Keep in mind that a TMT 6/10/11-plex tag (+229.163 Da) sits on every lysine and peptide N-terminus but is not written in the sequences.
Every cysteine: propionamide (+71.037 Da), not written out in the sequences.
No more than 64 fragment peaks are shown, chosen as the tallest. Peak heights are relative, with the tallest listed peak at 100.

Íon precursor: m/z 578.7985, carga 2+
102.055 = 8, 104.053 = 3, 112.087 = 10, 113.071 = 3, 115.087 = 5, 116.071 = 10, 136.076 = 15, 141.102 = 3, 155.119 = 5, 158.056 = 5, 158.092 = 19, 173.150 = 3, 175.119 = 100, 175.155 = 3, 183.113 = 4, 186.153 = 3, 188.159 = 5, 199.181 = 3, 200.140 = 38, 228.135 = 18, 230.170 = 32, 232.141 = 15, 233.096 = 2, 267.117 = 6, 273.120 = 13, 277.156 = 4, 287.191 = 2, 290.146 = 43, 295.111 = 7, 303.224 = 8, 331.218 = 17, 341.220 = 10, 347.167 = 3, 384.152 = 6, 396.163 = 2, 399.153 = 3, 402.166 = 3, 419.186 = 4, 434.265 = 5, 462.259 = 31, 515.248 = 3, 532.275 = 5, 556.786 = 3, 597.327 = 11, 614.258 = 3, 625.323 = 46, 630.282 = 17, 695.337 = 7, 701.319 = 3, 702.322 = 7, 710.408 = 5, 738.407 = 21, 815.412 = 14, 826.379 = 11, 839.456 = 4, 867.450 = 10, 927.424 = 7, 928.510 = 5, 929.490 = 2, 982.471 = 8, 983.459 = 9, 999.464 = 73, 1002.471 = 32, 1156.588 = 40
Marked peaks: y1 = 175.12 | y2 = 290.15 | y3 = 419.19 | y4 = 532.28 | y5 = 695.34 | y6 = 826.38 | b1 = 331.22 | b2 = 462.26 | b3 = 625.32 | b4 = 738.41 | b5 = 867.45 | b6 = 982.47 | y1-NH3 = 158.09 | y2-NH3 = 273.12 | y3-NH3 = 402.17 | y4-NH3 = 515.25 | a1 = 303.22 | a2 = 434.27 | a3 = 597.33 | a4 = 710.41 | a5 = 839.46 | p = 1156.59 | internal MY-CO = 267.12 | internal YL = 277.16 | internal MY = 295.11 | imm E = 102.06 | imm M = 104.05 | imm R-NH3 = 112.09 | imm Y = 136.08 | whole tag = 230.17
ID: TMYLEDR
How sure: 0.99
Mods: only the fixed ones; Elemental formula: C47[13C]4H82N11[15N]O16S; Error: +2.4 ppm; Share of listed intensity explained: 60%; Backbone bonds with an ion: 6 of 6; Precursor neutral mass: 1155.582 Da

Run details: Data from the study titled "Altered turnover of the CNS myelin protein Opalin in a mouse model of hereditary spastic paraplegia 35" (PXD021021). The specimen is from Mus musculus. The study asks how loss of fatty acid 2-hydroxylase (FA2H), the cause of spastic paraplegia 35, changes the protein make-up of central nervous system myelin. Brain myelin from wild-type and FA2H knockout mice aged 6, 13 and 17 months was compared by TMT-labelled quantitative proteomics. The sample: material: brain myelin; mixed conditions: wild type and FA2H knockout at 6, 13 and 17 months. Digested with trypsin. Instrument: LTQ Orbitrap Velos. Note that fragments of known charge are reported as if singly charged.